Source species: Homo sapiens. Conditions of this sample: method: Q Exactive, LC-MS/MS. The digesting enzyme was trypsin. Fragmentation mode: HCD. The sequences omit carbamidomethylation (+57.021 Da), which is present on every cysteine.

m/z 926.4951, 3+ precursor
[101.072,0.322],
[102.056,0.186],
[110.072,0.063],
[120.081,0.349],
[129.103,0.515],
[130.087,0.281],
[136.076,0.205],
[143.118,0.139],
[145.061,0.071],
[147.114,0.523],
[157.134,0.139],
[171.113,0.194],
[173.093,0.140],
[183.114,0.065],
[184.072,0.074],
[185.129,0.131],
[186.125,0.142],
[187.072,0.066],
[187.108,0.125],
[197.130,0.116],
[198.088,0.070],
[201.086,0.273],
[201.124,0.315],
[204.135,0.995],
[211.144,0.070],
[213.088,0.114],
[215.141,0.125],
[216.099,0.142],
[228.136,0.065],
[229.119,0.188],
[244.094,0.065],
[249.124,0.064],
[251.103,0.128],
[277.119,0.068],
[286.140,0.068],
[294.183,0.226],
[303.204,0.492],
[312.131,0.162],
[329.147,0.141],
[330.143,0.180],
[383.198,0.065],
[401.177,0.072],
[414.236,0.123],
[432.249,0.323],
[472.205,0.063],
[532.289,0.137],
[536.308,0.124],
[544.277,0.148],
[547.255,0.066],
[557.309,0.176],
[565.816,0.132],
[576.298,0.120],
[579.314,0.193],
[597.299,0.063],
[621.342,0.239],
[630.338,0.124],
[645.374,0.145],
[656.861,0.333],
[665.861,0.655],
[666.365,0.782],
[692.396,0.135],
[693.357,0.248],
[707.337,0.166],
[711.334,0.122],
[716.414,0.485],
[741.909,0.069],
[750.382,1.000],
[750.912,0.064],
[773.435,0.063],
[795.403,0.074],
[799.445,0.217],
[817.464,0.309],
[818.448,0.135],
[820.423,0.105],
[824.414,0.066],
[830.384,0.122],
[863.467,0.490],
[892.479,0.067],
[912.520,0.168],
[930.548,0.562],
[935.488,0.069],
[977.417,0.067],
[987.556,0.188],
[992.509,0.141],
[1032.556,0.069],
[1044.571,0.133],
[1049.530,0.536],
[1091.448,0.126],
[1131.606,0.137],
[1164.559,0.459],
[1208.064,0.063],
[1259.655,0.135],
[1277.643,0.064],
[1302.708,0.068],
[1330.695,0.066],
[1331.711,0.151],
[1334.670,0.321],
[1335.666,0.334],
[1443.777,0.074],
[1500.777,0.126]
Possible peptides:
* EVFRLATLGGSQALGLDGEIGNFEVGK - 99%
Mods: none
Chemical formula: C123H197N33O40
Monoisotopic mass: 2776.4396 Da
Bonds covered: 24 of 26
Source protein: Guanine deaminase (GDA, Q9Y2T3)
Organism: Homo sapiens
Order taken from the database: E1-V2, F3-R4
Matched peaks:
m/z 101.072: imm. Q
m/z 102.056: a(1)
m/z 120.081: imm. F
m/z 129.103: y(1)-H2O
m/z 130.087: y(1)-NH3
m/z 143.118: int LG-CO
m/z 145.061: int GS
m/z 147.114: y(1)
m/z 157.134: int LA-CO
m/z 171.113: int LG
m/z 173.093: int AT
m/z 185.129: int LA
m/z 186.125: y(2)-H2O
m/z 187.072: int GE
m/z 187.108: y(2)-NH3
m/z 197.130: int TL-H2O
m/z 198.088: int SQ-H2O
m/z 201.124: a(2)
m/z 204.135: y(2)
m/z 215.141: int TL
m/z 216.099: int SQ
m/z 228.136: int LGG
m/z 229.119: b(2)
m/z 249.124: int FE-CO
m/z 277.119: int FE
m/z 286.140: int GLD
m/z 303.204: y(3)
m/z 330.143: int GGSQ
m/z 414.236: y(4)-H2O
m/z 432.249: y(4)
m/z 532.289: b(4)
m/z 557.309: b(11)-H2O 2+
m/z 579.314: y(5)
m/z 621.342: b(12)-H2O 2+
m/z 630.338: b(12) 2+
m/z 645.374: b(5)
m/z 656.861: b(13)-H2O 2+
m/z 665.861: b(13) 2+
m/z 666.365: b(13) 2+ isotope
m/z 693.357: y(6)
m/z 716.414: b(6)
m/z 741.909: b(15)-H2O 2+
m/z 750.382: y(7)
m/z 750.912: b(15) 2+
m/z 799.445: b(7)-H2O
m/z 817.464: b(7)
m/z 863.467: y(8)
m/z 912.520: b(8)-H2O
m/z 930.548: b(8)
m/z 987.556: b(9)
m/z 992.509: y(9)
m/z 1044.571: b(10)
m/z 1049.530: y(10)
m/z 1131.606: b(11)
m/z 1164.559: y(11)
m/z 1259.655: b(12)
m/z 1277.643: y(12)
m/z 1330.695: b(13)
m/z 1334.670: y(13)
m/z 1335.666: y(13) isotope
m/z 1443.777: b(14)
m/z 1500.777: y(15)-H2O